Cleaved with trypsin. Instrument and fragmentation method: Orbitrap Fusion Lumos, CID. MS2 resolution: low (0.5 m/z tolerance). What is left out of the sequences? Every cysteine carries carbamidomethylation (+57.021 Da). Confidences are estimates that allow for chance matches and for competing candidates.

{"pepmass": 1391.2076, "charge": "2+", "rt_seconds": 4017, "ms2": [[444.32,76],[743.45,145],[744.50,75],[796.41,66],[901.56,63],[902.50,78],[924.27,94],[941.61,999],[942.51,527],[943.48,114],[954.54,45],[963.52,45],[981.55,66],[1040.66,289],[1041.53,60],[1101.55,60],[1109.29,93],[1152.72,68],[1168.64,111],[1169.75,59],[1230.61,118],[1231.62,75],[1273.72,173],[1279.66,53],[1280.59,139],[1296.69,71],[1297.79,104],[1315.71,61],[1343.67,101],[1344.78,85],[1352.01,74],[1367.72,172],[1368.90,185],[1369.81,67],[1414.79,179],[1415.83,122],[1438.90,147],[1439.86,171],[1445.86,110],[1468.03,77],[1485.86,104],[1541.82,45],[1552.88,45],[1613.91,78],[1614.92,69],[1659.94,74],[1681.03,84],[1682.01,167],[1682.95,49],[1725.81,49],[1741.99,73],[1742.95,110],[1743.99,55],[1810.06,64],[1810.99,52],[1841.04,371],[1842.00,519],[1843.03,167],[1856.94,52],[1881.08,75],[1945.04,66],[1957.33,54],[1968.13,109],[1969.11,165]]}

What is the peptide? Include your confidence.
GLEYLTHSAEELAAQQVPTPSDVVAR - 99%

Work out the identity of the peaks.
{"444.32": "y(4)", "743.45": "y(7)", "744.50": "y(7) 13C", "796.41": "b(7)-H2O", "901.56": "b(8)", "941.61": "y(9)", "942.51": "y(9) 13C", "954.54": "b(9)-H2O", "1040.66": "y(10)", "1041.53": "y(10) 13C", "1101.55": "b(10)", "1168.64": "y(11)", "1169.75": "y(11) 13C", "1230.61": "b(11)", "1231.62": "b(11) 13C", "1279.66": "y(12)-NH3", "1296.69": "y(12)", "1315.71": "a(12)", "1343.67": "b(12)", "1344.78": "b(12) 13C", "1367.72": "y(13)", "1368.90": "y(13) 13C", "1414.79": "b(13)", "1415.83": "b(13) 13C", "1438.90": "y(14)", "1485.86": "b(14)", "1613.91": "b(15)", "1614.92": "b(15) 13C", "1681.03": "y(16)", "1741.99": "b(16)", "1810.06": "y(17)", "1810.99": "y(17) 13C", "1841.04": "b(17)", "1842.00": "b(17) 13C", "1881.08": "y(18)", "1968.13": "y(19)"}

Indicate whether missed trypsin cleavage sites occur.
No.

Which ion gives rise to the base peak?
m/z 941.61, ion y(9), the last 9 residues (PTPSDVVAR), charge 1+.

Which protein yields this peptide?
Tetrapyrrole methylase (L860_07505, A0A9X5R112), residues 500 to 525 (other genes whose proteins hold it: 1).